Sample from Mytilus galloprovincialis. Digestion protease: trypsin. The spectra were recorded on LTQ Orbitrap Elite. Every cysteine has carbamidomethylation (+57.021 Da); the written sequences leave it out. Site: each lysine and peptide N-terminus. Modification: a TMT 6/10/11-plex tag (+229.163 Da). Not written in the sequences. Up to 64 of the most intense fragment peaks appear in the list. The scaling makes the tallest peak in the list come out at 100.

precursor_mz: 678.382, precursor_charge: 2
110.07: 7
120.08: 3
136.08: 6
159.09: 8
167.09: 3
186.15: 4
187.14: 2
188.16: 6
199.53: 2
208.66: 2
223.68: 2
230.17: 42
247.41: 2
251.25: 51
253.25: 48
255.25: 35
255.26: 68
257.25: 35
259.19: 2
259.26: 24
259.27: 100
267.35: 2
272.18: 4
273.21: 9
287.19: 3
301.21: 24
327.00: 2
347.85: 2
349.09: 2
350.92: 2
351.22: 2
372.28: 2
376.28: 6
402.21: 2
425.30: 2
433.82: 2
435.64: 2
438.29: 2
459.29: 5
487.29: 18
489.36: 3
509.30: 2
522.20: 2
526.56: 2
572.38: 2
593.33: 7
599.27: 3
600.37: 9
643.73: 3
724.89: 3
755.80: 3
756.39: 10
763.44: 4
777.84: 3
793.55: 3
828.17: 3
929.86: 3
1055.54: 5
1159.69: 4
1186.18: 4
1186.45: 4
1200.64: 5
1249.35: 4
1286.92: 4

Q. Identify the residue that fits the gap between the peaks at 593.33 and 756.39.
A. For a gap of 163.06, the match is tyrosine (Y), with residue mass 163.06.

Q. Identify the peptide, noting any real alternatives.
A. {"AWIYGCK": 0.95}

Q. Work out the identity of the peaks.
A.
136.08	immonium Y
159.09	immonium W
230.17	whole tag
273.21	a1
301.21	b1
376.28	y1
459.29	a2
487.29	b2
572.38	a3
593.33	y3
600.37	b3
756.39	y4
763.44	b4
1055.54	y6

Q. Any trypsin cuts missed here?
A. It has none.